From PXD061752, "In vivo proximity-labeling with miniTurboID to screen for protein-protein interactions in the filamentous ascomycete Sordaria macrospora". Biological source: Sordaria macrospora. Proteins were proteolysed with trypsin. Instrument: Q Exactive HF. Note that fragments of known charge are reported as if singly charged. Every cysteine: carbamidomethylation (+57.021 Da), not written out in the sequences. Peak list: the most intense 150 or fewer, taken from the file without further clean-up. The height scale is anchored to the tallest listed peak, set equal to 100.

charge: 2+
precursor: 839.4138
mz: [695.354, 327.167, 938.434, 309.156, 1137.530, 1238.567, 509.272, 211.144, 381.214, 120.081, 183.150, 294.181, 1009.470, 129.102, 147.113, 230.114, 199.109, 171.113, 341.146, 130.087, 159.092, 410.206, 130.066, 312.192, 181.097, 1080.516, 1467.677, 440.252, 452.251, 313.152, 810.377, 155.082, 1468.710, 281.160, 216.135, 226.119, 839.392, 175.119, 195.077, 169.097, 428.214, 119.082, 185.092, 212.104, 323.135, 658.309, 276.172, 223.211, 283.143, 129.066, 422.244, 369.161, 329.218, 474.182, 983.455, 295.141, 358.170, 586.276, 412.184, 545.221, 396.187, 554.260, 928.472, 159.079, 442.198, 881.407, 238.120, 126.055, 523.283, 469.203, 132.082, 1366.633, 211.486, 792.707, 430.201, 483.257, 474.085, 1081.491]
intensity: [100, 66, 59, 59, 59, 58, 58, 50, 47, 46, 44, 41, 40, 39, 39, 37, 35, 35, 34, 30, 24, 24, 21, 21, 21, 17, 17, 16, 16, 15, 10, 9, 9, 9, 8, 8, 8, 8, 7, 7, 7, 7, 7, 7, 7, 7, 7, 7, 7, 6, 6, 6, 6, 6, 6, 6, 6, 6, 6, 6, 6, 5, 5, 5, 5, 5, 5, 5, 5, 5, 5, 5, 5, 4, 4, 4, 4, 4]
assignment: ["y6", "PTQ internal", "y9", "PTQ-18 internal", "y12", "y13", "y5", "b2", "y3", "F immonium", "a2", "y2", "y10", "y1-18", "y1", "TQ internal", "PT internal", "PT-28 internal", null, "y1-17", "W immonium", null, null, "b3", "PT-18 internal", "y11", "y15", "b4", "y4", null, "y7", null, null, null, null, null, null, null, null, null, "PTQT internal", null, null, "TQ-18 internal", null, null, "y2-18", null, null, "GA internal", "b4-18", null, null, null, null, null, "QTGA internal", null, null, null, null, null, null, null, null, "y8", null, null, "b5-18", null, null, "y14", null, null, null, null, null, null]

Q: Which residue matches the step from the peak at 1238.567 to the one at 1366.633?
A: Measured gap 128.066 versus residue mass 128.059: a match to glutamine (Q).

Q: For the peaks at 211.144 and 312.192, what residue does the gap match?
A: A difference of 101.048 is observed; it matches threonine (T), residue mass 101.048.

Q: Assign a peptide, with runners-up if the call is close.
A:
1. IPTQTGAAGADWGASFK, secure

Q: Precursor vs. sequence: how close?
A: Calculation gives m/z 839.4152, hence an error of -1.7 ppm.